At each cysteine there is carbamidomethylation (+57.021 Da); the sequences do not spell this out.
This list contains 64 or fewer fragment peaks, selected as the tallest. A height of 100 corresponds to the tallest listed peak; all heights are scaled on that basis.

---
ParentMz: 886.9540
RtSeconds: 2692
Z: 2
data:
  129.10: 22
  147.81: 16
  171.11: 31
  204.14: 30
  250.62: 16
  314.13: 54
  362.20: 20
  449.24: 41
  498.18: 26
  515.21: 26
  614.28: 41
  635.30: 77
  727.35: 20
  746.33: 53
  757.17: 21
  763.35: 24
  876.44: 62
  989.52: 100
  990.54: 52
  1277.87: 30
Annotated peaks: y1-H2O 129.10; b2 171.11; y2 204.14; internal PTD 314.13; y4 362.20; y5 449.24; internal PTDSN 515.21; internal PTDSNV 614.28; y7 635.30; y8-NH3 746.33; y8 763.35; y9 876.44; y10 989.52
Interpretation: VAPTDSNVLIQGESGTGK 0.90
Mods: none | Elemental formula: C74H125N21O29 | Calculated monoisotopic mass: 1771.8952 Da | Error: -1.0 ppm | Cleavages seen: 8 of 17 | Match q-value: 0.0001 | Residues the ladder does not order: V1-A2, P3-V8, G12-E13, G15-T16, G17-K18

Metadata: The peptides result from digestion with trypsin. Peptides were fragmented with HCD and the spectra were recorded on Q Exactive.